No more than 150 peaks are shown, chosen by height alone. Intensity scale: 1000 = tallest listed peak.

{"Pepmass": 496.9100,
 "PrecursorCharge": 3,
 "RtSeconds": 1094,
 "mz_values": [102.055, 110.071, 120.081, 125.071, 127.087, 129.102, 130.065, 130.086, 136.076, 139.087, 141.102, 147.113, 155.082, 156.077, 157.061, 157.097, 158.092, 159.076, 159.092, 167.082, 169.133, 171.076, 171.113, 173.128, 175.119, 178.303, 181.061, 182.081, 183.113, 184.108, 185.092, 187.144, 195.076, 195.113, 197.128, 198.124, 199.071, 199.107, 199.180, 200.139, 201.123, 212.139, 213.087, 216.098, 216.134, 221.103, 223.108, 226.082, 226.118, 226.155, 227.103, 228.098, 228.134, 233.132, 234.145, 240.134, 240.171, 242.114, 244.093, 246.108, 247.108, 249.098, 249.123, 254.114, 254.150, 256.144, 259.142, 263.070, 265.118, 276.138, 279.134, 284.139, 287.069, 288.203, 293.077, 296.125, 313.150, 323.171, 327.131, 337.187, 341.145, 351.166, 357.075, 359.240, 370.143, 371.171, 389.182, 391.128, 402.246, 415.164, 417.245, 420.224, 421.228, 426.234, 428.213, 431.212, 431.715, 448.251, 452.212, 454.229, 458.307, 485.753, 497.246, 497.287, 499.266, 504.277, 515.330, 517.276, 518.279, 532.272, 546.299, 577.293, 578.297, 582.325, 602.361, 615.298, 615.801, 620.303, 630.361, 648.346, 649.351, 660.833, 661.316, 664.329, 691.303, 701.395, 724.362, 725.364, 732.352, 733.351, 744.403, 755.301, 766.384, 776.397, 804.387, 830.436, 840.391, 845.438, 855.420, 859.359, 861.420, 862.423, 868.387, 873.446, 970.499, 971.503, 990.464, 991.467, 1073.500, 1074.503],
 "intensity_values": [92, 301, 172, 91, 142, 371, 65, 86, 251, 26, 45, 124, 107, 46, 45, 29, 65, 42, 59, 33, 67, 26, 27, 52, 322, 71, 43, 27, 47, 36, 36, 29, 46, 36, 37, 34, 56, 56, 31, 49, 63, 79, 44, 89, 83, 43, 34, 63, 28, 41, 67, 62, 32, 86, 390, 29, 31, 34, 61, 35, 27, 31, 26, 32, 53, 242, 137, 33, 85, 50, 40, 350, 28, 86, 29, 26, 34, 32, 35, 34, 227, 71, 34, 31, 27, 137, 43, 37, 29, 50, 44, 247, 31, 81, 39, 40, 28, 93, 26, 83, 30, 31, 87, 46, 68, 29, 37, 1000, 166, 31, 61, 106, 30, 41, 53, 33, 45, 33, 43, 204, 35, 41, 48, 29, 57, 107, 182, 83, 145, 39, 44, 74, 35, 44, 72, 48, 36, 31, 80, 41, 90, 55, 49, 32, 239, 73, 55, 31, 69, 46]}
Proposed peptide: NEM[Oxidation]KPENIPWSK - 99%
Modifications: oxidation on M3 | Calculated mass: 1487.7079 Da | Mass error: +0.2 ppm | Intensity explained: 35% | Cleavages seen: 10 of 11
Interpreted peaks: [(517.276, "y4"), (234.145, "y2"), (129.102, "y1-H2O"), (420.224, "y3"), (970.499, "y8"), (341.145, "internal PEN"), (518.279, "y4 iso1"), (259.142, "y4²⁺"), (371.171, "internal PWS"), (147.113, "y1"), (102.055, "immonium E"), (216.098, "a2"), (130.086, "y1-NH3"), (454.229, "internal PENI"), (216.134, "y2-H2O"), (971.503, "y8 iso1"), (499.266, "y4-H2O"), (226.082, "b2-H2O"), (244.093, "b2"), (159.092, "immonium W"), (744.403, "y6"), (630.361, "y5"), (859.359, "b7"), (391.128, "b3"), (327.131, "b3-CH4SO"), (873.446, "y7"), (485.753, "y8²⁺"), (421.228, "y3 iso1")]

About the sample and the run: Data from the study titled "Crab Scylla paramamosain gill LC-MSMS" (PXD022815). The sample was obtained from Scylla paramamosain. Digestion enzyme: trypsin. The spectra come from Orbitrap Fusion Lumos, and fragmentation was by HCD.